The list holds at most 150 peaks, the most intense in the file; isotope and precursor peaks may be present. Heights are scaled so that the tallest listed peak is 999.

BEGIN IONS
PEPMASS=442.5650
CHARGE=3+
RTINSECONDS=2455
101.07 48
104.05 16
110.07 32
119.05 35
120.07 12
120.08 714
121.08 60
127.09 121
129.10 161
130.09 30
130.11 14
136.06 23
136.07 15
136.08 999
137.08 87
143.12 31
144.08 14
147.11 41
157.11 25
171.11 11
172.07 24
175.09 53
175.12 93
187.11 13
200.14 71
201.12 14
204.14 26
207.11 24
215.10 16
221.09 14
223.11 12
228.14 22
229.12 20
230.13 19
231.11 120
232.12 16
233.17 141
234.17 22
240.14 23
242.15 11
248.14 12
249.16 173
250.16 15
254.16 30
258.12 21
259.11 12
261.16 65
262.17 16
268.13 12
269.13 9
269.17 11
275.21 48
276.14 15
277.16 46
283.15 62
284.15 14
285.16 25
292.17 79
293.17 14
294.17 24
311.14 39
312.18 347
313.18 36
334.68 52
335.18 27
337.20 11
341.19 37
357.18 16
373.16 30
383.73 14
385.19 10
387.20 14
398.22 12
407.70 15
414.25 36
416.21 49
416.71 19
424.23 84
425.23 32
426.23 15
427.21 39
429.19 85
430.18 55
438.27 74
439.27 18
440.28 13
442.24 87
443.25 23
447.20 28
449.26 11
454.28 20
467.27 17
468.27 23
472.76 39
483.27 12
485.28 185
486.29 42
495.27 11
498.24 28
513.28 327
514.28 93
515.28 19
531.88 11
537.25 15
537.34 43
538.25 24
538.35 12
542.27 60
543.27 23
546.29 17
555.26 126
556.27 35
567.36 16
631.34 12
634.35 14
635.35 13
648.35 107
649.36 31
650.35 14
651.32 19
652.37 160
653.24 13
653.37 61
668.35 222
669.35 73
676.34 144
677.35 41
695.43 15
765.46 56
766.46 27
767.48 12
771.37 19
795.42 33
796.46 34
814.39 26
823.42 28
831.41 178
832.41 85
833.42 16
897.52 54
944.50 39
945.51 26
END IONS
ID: AYFLYLQDHR (confidence 0.90)
Chemical formula: C63H88N16O16 | Precursor error: +12.6 ppm | Intensity explained: 52% | Backbone bonds with an ion: 8 of 9 | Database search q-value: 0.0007 | Protein match: ARS-binding factor 2, mitochondrial (ABF2, Q02486) | Position in protein: 49-58 | Taxon: Saccharomyces cerevisiae | Precursor neutral mass: 1324.673 Da | Termini: one end was not made by the enzyme | Residues the ladder does not order: A1-Y2
Assigned peaks: y1 +R = 175.12, y2 +H = 312.18, y3 +D = 427.21, y4 +Q = 555.26, y5 +L = 668.35, y5 2+ = 334.68, y6 +Y = 831.41, y6 2+ = 416.21, y7 +L = 944.50, y7 2+ = 472.76, y8 2+ +F = 546.29, y1-H2O = 157.11, y2-H2O = 294.17, y4-H2O = 537.25, y5-NH3 = 651.32, y6-NH3 = 814.39, y6-NH3 2+ = 407.70, a2 = 207.11, FL-CO internal = 233.17, LY-CO internal = 249.16, FL internal = 261.16, LY internal = 277.16, YF-CO internal = 283.15, YF internal = 311.14, LQD internal = 357.18, imm. Q = 101.07, imm. H = 110.07, imm. F = 120.08, imm. Y = 136.08, imm. F 13C = 121.08, imm. Y 13C = 137.08, FL-CO internal 13C = 234.17, LY-CO internal 13C = 250.16, FL internal 13C = 262.17, YF-CO internal 13C = 284.15, y2 13C = 313.18, y5 2+ 13C = 335.18, y6 2+ 13C = 416.71, y4 13C = 556.27, y5 13C = 669.35, y6 13C = 832.41, y6 13C2 = 833.42, y7 13C = 945.51

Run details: The sample was sourced from Saccharomyces cerevisiae. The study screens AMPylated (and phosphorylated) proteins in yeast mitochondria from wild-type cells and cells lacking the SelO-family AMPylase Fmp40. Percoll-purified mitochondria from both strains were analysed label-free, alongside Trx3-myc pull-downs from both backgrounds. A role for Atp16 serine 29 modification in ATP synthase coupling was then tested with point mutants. Conditions of this sample: material: mitochondria; genotype: fmp40 deletion; method: Orbitrap Exploris 480, DDA positive mode. The digesting enzyme was trypsin. Peptides were fragmented with HCD.